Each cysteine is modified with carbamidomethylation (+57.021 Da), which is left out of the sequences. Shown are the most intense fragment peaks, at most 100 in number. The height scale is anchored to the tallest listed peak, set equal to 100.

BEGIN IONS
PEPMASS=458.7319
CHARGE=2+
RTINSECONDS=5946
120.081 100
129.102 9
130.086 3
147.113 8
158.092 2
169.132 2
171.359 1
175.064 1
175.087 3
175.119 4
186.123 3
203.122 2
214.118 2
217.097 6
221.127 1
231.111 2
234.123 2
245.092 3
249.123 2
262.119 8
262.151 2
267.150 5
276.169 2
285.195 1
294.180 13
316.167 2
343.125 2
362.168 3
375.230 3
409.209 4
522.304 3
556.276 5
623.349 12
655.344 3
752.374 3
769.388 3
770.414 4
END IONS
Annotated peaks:
Imm-F 120.08
y2 294.18
y1-H2O 129.10
b2 262.12
y1 147.11
y4 556.28
y3 409.21
y1-NH3 130.09
NV-CO internal 186.12
VFD internal 362.17
y5 655.34
b2-NH3 245.09
y6 769.39
y2-H2O 276.17
NV internal 214.12
a2 234.12
Call: FNVFDFK
Reliability: high, 99%
Close rivals: none
Elemental formula: C46H61N9O11; Monoisotopic mass: 915.4491 Da; Precursor error: +0.2 ppm; Matched intensity: 73%; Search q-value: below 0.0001; Species: Cupriavidus metallidurans; Precursor neutral mass: 915.449 Da

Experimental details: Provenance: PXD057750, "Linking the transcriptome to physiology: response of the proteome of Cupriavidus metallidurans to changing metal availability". The sample derives from Cupriavidus metallidurans CH34. Experimental condition: medium: Tris-buffered mineral salt medium with sodium gluconate. The peptides result from digestion with trypsin. The measurements used Orbitrap Exploris 480 as the mass spectrometer and HCD for fragmentation.